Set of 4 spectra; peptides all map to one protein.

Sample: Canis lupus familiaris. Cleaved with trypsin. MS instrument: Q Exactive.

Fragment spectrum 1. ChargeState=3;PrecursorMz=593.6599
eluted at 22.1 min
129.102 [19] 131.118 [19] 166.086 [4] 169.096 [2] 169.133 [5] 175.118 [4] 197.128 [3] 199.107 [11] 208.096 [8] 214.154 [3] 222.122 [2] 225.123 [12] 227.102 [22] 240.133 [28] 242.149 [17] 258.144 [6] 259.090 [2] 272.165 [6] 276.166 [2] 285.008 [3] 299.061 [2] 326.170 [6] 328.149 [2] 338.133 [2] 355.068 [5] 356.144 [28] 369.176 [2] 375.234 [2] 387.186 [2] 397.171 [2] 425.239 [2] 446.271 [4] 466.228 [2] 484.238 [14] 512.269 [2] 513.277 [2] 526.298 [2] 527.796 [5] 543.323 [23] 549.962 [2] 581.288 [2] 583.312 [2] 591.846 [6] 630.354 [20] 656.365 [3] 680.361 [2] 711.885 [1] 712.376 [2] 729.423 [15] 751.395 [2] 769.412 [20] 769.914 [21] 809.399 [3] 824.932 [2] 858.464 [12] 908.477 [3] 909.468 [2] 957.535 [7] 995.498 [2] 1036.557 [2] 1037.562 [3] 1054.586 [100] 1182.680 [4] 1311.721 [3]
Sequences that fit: {"IQPEEKPVEVSPAVTR": "high, 99%"}
Peaks accounted for:
169.10	int. PA
169.13	int. PV-CO
175.12	y1
197.13	int. PV
199.11	int. PE-CO
214.15	a2
225.12	b2-NH3
227.10	int. PE
240.13	int. EK-H2O
242.15	b2
258.14	int. EK
259.09	int. EE
272.17	y5²⁺
276.17	y2
326.17	int. PVE
338.13	int. PEE-H2O
356.14	int. PEE
369.18	int. EEK-H2O
375.23	y3
387.19	int. EEK
425.24	int. PVEV
446.27	y4
484.24	int. PEEK
512.27	int. PVEVS
513.28	y14³⁺
526.30	y5-NH3
527.80	y10²⁺
543.32	y5
581.29	int. PEEKP
591.85	y11²⁺
630.35	y6
656.37	y12²⁺
680.36	int. PEEKPV
711.89	y13-H2O²⁺
712.38	y13-NH3²⁺
729.42	y7
769.41	y14²⁺
769.91	y14²⁺ 13C
824.93	y15-NH3²⁺
858.46	y8
957.54	y9
1037.56	y10-NH3
1054.59	y10
1182.68	y11
1311.72	y12

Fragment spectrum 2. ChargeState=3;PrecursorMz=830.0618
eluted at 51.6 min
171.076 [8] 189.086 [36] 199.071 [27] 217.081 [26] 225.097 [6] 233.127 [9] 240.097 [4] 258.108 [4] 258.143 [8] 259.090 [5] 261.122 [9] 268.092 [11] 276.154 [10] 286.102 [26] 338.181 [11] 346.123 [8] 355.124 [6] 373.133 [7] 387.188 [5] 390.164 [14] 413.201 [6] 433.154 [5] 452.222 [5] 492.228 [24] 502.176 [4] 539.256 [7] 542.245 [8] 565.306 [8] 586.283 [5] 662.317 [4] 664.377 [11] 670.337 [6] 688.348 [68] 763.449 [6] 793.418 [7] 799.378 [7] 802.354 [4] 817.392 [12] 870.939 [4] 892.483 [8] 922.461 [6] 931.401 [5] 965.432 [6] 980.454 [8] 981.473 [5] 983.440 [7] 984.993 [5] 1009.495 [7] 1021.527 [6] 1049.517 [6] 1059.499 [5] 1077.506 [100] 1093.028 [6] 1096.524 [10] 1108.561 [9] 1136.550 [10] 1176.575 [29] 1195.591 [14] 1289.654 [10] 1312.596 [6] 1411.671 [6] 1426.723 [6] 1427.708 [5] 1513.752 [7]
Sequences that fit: {"DTSSEEVNLSHIVPYEPVSEEK": "high, 99%"}
Peaks accounted for:
189.09	a2
199.07	b2-H2O
217.08	b2
225.10	int. SH
233.13	int. PY-CO
258.14	y2-H2O
259.09	int. EE
261.12	int. PY
276.15	y2
286.10	b3-H2O
338.18	int. LSH
346.12	int. SEE
373.13	b4-H2O
387.19	y3-H2O
390.16	int. PYE
413.20	int. EPVS
433.15	int. SSEE
452.22	int. NLSH
492.23	y4
502.18	b5-H2O
539.26	y9²⁺
542.25	int. PVSEE
586.28	int. PYEPV
670.34	y6-H2O
688.35	y6
799.38	y7-H2O
817.39	y7
870.94	y15²⁺
980.45	y8
984.99	y17²⁺
1049.52	y18²⁺
1059.50	y9-H2O
1077.51	y9
1093.03	y19²⁺
1136.55	y20²⁺
1176.58	y10
1289.65	y11
1312.60	b12
1411.67	b13
1426.72	y12
1513.75	y13

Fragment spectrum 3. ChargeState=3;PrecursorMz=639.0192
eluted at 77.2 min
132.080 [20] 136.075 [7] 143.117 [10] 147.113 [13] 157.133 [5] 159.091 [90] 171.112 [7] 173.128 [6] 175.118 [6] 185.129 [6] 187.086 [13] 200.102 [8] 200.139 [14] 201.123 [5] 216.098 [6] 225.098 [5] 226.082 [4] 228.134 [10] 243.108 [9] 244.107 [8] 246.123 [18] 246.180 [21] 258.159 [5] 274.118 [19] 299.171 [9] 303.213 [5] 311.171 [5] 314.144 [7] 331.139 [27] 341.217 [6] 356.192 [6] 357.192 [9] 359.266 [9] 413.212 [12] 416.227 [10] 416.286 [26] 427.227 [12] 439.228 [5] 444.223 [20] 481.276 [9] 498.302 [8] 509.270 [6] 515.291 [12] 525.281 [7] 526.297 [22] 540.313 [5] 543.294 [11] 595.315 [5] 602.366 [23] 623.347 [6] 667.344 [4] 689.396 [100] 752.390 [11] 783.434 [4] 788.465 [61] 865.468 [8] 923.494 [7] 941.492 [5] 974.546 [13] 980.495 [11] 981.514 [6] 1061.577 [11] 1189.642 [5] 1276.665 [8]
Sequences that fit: {"VAQNILSGASWVSWGLVK": "high, 99%"}
Peaks accounted for:
143.12	a2
147.11	y1
159.09	W immonium
171.11	b2
173.13	int. LS-CO
200.10	int. AQ
200.14	int. NI-CO
201.12	int. LS
216.10	int. SGA
228.13	int. NI
243.11	int. QN
244.11	int. WG
246.12	int. SW-CO
246.18	y2
274.12	int. SW
299.17	b3
314.14	int. AQN
331.14	int. SWG
341.22	int. NIL
356.19	int. QNI
357.19	int. WGL
359.27	y3
413.21	b4
416.29	y4
427.23	int. AQNI
444.22	int. ASWV
498.30	a5
509.27	b5-NH3
526.30	b5
595.32	y11²⁺
602.37	y5
689.40	y6
783.43	b8
788.47	y7
923.49	b10-H2O
974.55	y8
1061.58	y9
1189.64	y11
1276.67	y12

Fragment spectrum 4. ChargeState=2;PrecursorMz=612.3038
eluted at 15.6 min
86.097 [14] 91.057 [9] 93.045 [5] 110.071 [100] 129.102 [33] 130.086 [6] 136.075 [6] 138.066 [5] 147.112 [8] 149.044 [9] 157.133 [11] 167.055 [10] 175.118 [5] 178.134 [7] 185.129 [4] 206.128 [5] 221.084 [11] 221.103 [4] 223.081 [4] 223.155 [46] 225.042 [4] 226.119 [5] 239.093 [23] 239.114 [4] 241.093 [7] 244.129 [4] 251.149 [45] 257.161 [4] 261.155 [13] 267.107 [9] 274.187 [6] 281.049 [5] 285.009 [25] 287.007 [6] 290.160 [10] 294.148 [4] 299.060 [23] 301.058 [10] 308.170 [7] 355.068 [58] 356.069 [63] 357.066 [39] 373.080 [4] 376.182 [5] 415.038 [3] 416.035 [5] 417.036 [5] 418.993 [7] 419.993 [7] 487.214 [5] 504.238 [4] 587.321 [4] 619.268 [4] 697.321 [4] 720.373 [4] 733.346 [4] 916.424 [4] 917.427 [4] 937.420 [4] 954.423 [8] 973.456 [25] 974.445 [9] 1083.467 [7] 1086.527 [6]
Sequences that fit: {"HLGPSLDQDNK": "high, 99%"}
Peaks accounted for:
86.10	L/I immonium
110.07	H immonium
129.10	y1-H2O
130.09	y1-NH3
147.11	y1
223.16	a2
244.13	y2-NH3
251.15	b2
261.16	y2
290.16	b3-H2O
308.17	b3
376.18	y3
487.21	y4-NH3
504.24	y4
587.32	b6-H2O
619.27	y5
720.37	b7
916.42	y8
917.43	y8 13C
973.46	y9
1086.53	y10

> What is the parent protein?
Spartin (SPART, A0A8C0S5V0).

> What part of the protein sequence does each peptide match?
HLGPSLDQDNK (449-459), DTSSEEVNLSHIVPYEPVSEEK (473-494), VAQNILSGASWVSWGLVK (505-522), IQPEEKPVEVSPAVTR (542-557).

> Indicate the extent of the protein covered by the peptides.
Sequence coverage: 67/750 residues, 9%.